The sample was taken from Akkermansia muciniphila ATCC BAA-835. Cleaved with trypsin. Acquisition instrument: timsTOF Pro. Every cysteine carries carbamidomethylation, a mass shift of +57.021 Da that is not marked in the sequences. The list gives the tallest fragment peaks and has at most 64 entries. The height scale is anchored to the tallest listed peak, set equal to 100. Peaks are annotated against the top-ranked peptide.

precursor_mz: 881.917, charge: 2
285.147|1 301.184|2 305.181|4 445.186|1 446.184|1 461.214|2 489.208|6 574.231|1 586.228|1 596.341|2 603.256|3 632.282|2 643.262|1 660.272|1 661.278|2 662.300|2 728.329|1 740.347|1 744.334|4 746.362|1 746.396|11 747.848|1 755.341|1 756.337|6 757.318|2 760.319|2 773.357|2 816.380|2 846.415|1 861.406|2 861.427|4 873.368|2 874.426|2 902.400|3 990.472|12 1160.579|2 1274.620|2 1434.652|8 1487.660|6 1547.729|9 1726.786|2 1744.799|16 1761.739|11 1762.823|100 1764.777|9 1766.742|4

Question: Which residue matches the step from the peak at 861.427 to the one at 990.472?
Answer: A gap of 129.045 fits glutamate (E), residue mass 129.043.

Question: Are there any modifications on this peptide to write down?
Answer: Modifications to report: none.

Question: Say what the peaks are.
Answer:
  305.181 y3 +SAK
  746.396 y8
  861.427 y9 +D
  990.472 y10 +E
  1160.579 y12 +GI
  1274.620 y13 +N
  1434.652 y14 +C
  1547.729 y15 +L
  489.208 b4
  603.256 b5 +N
  660.272 b6 +G
  773.357 b7 +I
  902.400 b8 +E
  816.380 y16-NH3^2
  586.228 b5-NH3
  755.341 b7-H2O
  756.337 b7-NH3
  301.184 a3
  461.214 a4
  632.282 a6
  1762.823 precursor
  445.186 internal LCNG

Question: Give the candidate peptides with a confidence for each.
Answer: NTLCNGIEDPSSAVSAK - very high

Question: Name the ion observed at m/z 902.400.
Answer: m/z 902.400 represents b8, namely the first 8 residues (NTLCNGIE), charge 1+.

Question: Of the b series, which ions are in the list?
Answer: b4, b5, b6, b7 and b8.

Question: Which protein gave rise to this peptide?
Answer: Uncharacterized protein (Amuc_2155, B2UPT5), residues 111 to 127.

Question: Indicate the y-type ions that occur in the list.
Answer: y3, y8, y9, y10, y12, y13, y14 and y15.